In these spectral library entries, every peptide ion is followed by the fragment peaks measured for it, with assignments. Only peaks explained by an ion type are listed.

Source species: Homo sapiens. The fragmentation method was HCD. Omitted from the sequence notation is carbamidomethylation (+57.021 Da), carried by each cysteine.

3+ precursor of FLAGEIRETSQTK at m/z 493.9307
101.071 (4) imm Q
102.055 (4) imm E
120.081 (100) imm F
129.102 (23) y1-H2O
130.086 (12) y1-NH3
147.112 (23) y1
157.133 (4) int LA-CO
185.128 (3) int LA
216.097 (5) int SQ
230.149 (4) y2-H2O
233.164 (54) a2
248.160 (10) y2
258.108 (3) int AGE
261.159 (12) b2
481.766 (12) y8(2+)
544.272 (3) b10-NH3(2+)
574.796 (16) y10(2+)
601.313 (8) y11-H2O(2+)
610.315 (100) y11(2+)
666.857 (19) y12(2+)
Chance of being right: 0.99